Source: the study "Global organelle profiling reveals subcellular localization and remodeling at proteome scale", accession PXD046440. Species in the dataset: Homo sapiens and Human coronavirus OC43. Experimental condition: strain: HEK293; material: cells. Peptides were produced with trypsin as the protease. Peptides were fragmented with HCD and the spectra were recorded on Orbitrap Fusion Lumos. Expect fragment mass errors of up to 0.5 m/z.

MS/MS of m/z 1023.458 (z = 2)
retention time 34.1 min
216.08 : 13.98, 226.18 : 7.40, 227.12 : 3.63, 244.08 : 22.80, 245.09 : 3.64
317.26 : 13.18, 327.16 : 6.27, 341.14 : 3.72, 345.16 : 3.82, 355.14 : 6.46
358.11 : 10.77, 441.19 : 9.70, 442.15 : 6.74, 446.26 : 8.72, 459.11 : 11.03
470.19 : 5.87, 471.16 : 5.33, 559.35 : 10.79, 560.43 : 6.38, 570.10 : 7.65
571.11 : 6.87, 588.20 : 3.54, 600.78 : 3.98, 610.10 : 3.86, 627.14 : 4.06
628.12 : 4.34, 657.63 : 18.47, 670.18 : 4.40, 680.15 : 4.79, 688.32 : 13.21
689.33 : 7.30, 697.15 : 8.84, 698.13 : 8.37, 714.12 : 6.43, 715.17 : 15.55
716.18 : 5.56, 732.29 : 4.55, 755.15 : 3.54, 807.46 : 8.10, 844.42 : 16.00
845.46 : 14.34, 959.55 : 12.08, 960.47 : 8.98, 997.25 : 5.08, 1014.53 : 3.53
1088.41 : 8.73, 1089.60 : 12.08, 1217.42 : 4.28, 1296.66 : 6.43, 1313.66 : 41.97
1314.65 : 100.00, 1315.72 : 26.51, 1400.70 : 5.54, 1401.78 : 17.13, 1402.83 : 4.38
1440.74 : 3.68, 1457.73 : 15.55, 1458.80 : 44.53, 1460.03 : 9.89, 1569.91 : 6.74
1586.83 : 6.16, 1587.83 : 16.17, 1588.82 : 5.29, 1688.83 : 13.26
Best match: NENTEGSPQ[+0.9840]EDGVELEGLK
Est. probability: 0.90
PTMs: deamidation on Q9 | Elemental formula: C83H132N22O38 | Calculated monoisotopic mass: 2044.9073 Da | Backbone bonds with an ion: 13 of 18 | Species: Homo sapiens | Measured neutral mass: 2044.901 Da | Residues the ladder does not order: N1-E2, P8-Q9, G12-V13, G17-K19
Peaks accounted for:
| m/z | ion |
|---|---|
| 216.08 | a2+ |
| 226.18 | b2-H2O+ |
| 244.08 | b2+ |
| 317.26 | y3+ |
| 341.14 | b3-NH3+ |
| 358.11 | b3+ |
| 441.19 | b4-H2O+ |
| 446.26 | y4+ |
| 459.11 | b4+ |
| 559.35 | y5+ |
| 570.10 | b5-H2O+ |
| 588.20 | b5+ |
| 627.14 | b6-H2O+ |
| 628.12 | b6-NH3+ |
| 688.32 | y6+ |
| 689.33 | y6+ 13C |
| 715.17 | b7-NH3+ |
| 716.18 | b7-NH3+ 13C |
| 732.29 | b7+ |
| 844.42 | y8+ |
| 959.55 | y9+ |
| 960.47 | y9+ 13C |
| 1014.53 | prec-H2O++ |
| 1088.41 | y10+ |
| 1296.66 | y12-H2O+ |
| 1314.65 | y12+ |
| 1315.72 | y12+ 13C |
| 1401.78 | y13+ |
| 1402.83 | y13+ 13C |
| 1440.74 | y14-H2O+ |
| 1458.80 | y14+ |
| 1587.83 | y15+ |
| 1588.82 | y15+ 13C |
| 1688.83 | y16+ |